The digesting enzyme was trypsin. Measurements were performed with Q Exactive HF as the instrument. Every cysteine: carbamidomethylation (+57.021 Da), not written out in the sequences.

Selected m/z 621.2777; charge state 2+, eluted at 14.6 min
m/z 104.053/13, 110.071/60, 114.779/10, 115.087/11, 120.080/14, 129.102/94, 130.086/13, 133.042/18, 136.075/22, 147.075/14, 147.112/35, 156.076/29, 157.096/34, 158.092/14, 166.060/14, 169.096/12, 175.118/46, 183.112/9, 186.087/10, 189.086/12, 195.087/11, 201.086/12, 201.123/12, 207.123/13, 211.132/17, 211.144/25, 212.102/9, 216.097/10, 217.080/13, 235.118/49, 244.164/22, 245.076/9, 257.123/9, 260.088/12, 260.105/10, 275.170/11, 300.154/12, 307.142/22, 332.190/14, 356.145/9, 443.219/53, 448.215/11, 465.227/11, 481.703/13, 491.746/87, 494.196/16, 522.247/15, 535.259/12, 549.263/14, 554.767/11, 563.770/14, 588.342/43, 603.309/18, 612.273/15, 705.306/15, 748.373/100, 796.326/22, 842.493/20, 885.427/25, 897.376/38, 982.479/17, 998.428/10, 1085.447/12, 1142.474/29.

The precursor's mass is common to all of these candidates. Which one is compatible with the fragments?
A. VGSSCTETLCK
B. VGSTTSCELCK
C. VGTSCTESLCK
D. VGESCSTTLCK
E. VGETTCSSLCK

VGSTTSCELCK, listed as B.

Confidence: firm, 99%
Peak assignments:
* 129.102 = a2
* 130.086 = y1-NH3
* 133.042 = immonium C(cam)
* 147.112 = y1
* 157.096 = b2
* 307.142 = y2
* 549.263 = y4
* 612.273 = p-H2O²⁺
* 796.326 = y6
* 897.376 = y7
* 998.428 = y8
* 1085.447 = y9
* 1142.474 = y10